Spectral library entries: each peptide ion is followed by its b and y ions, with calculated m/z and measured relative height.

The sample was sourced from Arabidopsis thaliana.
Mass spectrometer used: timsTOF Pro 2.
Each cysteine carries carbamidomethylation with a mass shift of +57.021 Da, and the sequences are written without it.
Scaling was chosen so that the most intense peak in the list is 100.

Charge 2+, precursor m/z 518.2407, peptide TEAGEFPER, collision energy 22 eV
401.214 74 y3+
548.283 51 y4+
677.325 50 y5+
734.347 100 y6+
805.384 66 y7+
934.427 30 y8+

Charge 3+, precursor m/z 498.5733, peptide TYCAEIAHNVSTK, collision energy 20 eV
265.118 35 b2+
535.285 100 y10++
548.304 38 y5+
615.301 57 y11++
685.363 24 y6+
696.832 47 y12++
756.400 24 y7+

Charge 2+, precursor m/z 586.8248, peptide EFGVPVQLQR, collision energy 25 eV
277.118 59 b2+
334.140 87 b3+
433.208 81 b4+
544.320 100 y4+
629.329 34 b6+
643.389 23 y5+
740.441 42 y6+
839.510 63 y7+
896.531 57 y8+